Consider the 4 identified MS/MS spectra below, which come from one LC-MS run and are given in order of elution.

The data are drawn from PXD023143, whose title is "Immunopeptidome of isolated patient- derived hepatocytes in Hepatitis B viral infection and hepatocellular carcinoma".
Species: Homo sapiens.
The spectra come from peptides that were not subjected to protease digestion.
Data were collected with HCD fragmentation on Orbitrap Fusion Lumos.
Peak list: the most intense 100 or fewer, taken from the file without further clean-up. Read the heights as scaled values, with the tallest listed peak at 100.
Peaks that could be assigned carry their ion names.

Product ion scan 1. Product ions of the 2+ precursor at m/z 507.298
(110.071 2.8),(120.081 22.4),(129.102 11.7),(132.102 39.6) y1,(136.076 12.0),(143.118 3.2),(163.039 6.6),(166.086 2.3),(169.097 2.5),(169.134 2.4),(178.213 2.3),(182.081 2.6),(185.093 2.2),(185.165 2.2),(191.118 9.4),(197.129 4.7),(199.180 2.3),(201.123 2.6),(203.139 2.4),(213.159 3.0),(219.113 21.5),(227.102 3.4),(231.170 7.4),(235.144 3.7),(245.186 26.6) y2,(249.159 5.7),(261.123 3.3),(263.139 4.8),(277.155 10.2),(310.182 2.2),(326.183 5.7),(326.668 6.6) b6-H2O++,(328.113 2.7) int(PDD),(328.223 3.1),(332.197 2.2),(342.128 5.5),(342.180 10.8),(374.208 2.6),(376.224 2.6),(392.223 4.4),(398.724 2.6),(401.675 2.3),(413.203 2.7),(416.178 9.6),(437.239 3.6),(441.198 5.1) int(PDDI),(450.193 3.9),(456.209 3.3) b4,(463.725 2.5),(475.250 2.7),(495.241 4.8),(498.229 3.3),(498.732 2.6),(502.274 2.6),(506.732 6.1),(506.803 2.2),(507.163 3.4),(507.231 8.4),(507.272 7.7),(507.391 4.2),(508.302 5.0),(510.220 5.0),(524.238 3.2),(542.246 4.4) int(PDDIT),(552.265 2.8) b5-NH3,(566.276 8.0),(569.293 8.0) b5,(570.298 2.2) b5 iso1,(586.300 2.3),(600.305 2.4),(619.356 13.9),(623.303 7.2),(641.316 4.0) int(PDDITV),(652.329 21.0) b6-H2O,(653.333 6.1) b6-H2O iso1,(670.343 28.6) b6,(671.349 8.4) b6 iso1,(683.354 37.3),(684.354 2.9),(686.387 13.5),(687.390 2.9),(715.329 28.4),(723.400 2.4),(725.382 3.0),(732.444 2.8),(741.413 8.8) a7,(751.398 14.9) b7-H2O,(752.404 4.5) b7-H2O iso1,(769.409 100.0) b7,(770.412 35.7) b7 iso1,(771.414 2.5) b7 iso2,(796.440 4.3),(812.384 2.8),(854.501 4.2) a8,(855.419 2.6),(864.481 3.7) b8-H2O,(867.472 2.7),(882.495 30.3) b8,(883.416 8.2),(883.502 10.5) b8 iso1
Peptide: KPDDITVLL
P(correct): 90%
Close rivals: n/a
Chemical formula: C46H80N10O15
Order not shown by the fragments: K1-D4

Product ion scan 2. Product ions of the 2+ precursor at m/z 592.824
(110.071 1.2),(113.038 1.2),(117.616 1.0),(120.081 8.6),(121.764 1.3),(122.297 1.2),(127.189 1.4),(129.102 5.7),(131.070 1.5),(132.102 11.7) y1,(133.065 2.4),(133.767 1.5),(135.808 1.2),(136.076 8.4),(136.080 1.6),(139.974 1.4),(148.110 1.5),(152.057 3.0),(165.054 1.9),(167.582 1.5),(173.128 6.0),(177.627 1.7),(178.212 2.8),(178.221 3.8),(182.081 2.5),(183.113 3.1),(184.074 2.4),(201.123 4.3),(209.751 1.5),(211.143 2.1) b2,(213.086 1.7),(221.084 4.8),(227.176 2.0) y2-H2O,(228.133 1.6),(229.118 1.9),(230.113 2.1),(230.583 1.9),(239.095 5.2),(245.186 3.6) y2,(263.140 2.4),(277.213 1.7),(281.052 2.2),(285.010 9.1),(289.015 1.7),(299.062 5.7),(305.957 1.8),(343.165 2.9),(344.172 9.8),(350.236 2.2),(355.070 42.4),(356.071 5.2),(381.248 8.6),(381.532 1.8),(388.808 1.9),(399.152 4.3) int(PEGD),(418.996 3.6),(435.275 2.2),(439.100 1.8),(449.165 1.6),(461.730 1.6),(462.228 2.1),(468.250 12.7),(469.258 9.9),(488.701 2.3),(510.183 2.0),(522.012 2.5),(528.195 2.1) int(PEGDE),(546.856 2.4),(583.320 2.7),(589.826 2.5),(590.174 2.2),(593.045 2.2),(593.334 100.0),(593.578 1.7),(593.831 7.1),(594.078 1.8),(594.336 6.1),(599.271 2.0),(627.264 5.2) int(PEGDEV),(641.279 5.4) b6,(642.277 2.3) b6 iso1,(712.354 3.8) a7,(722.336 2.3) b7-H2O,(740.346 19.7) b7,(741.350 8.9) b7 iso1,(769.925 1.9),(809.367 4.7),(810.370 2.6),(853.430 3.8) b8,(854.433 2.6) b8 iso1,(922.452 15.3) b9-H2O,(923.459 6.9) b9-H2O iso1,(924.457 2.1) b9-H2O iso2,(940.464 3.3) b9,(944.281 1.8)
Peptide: LPEGDEVISIL
P(correct): 95%
Close rivals: n/a
Chemical formula: C53H89N11O19
Order not shown by the fragments: L1-P2, E3-E6

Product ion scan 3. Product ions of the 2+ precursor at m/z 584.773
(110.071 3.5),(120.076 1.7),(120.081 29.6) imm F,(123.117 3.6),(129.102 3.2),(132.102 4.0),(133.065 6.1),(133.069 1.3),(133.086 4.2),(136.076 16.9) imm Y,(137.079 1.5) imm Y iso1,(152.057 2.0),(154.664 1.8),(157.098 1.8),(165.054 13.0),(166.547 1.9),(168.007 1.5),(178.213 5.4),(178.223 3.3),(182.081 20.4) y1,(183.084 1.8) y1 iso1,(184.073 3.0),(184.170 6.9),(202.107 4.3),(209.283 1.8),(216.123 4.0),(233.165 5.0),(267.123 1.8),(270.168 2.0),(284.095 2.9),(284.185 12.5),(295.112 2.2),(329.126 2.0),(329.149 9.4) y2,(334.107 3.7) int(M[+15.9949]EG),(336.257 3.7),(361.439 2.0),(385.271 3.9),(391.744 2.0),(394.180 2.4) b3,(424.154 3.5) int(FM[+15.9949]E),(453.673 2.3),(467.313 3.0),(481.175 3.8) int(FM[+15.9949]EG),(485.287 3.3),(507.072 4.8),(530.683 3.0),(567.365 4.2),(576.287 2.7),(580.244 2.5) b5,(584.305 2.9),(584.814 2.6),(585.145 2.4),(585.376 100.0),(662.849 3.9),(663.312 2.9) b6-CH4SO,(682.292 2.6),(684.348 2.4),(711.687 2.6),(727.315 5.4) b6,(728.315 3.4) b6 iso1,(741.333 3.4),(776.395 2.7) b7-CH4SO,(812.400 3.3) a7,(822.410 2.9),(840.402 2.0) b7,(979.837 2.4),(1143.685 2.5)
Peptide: VFM[+15.9949]EGFLFY
P(correct): 90%
Close rivals: n/a
Chemical formula: C59H77N9O14S
Order not shown by the fragments: V1-M3, E4-G5

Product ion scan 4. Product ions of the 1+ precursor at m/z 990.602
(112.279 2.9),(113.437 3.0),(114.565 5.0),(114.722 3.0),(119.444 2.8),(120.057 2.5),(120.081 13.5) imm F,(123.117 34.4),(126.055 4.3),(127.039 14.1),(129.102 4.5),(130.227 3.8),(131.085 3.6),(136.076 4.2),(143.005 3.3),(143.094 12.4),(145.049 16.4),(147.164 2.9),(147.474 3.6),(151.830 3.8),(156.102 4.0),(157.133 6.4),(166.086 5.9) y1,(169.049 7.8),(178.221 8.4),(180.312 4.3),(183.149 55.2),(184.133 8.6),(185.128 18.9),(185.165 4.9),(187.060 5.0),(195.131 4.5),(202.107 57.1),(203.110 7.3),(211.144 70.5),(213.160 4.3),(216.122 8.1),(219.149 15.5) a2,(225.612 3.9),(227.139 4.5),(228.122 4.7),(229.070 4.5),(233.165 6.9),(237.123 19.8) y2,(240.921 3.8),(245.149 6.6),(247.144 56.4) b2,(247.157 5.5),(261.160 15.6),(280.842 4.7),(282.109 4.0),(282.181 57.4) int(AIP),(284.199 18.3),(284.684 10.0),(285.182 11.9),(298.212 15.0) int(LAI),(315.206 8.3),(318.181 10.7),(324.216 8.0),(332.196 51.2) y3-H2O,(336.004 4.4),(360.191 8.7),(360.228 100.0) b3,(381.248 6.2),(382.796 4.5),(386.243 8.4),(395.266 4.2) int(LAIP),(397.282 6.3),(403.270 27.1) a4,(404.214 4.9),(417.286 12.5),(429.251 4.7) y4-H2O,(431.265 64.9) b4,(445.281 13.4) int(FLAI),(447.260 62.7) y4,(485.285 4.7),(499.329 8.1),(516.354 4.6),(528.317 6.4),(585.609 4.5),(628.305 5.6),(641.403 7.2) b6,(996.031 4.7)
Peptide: VFLAIPLAF
P(correct): 95%
Close rivals: n/a
Chemical formula: C52H79N9O10
Order not shown by the fragments: V1-F2